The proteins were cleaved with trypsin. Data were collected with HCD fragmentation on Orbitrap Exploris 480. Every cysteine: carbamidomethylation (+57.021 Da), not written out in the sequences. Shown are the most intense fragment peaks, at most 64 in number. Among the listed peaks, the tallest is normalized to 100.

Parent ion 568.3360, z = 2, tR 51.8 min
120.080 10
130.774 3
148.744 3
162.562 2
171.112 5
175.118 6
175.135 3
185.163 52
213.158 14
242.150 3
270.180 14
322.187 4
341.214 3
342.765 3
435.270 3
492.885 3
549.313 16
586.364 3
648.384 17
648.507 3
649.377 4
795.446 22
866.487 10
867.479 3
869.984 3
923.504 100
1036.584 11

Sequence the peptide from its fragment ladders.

The precursor ion (m/z 568.3360, charge 2+) has a neutral mass of 1134.657 Da.

y ladder from the C-terminus, baseline water + proton = 19.018:
y1 175.118: +156.100 = R
y2 322.187: +147.069 = F
y3 435.270: +113.083 = L/I
y4 549.313: +114.043 = N
y5 648.384: +99.071 = V
y6 795.446: +147.062 = F
y7 866.487: +71.041 = A
y8 923.504: +57.017 = G
y9 1036.584: +113.080 = L/I
Last y ion to MH+: 99.08 = V

The b ions, taken from the N-terminus, build up from a proton (1.007):
b2 213.158: +212.151 = a gap that could be L/I + V
b3 270.180: +57.022 = G
b4 341.214: +71.034 = A

Peptide match VLGAFVNLFR; calc. mass 1134.655 Da. These steps cannot tell L from I.

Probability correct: 99%
Marked peaks: 120.080 immonium F | 171.112 int(LG) | 175.118 y1 | 185.163 a2 | 213.158 b2 | 242.150 int(LGA) | 270.180 b3 | 322.187 y2 | 341.214 b4 | 435.270 y3 | 549.313 y4 | 648.384 y5 | 795.446 y6 | 866.487 y7 | 923.504 y8 | 1036.584 y9